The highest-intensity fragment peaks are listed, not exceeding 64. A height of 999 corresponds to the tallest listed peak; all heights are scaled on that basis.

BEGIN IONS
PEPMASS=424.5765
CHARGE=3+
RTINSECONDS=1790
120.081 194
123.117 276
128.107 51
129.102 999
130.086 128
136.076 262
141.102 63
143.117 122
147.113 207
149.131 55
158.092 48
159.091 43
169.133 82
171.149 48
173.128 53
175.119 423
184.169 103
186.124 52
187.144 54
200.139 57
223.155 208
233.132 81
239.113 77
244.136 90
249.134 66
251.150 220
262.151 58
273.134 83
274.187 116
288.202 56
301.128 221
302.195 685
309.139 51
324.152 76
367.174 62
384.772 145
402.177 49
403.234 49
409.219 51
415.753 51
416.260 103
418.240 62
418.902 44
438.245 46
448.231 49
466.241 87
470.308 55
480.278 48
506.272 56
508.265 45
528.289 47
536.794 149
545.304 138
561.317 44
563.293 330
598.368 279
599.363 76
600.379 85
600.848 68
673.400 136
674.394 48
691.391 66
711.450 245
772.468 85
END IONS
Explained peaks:
158.092  y1-NH3
159.091  immonium W
175.119  y1
200.139  b2
416.260  y3
418.902  prec-NH3^3+
528.289  y8-NH3^2+
536.794  y8^2+
545.304  y4
600.848  y9^2+
673.400  y5
772.468  y6
Best candidate: AKNWVKELQR
Reliability: 0.99
Modifications: none | Chemical formula: C57H94N18O15 | Precursor mass error: -5.4 ppm | Explained intensity: 16% | Backbone bonds with an ion: 7 of 9 | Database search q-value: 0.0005 | Precursor neutral mass: 1270.708 Da | Residues whose order the peaks leave open: N3-W4, L8-Q9

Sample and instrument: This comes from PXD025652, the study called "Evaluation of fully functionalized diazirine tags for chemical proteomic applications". Taxonomy: Homo sapiens. Digested with trypsin. Recorded with HCD fragmentation (instrument: Orbitrap Fusion Lumos).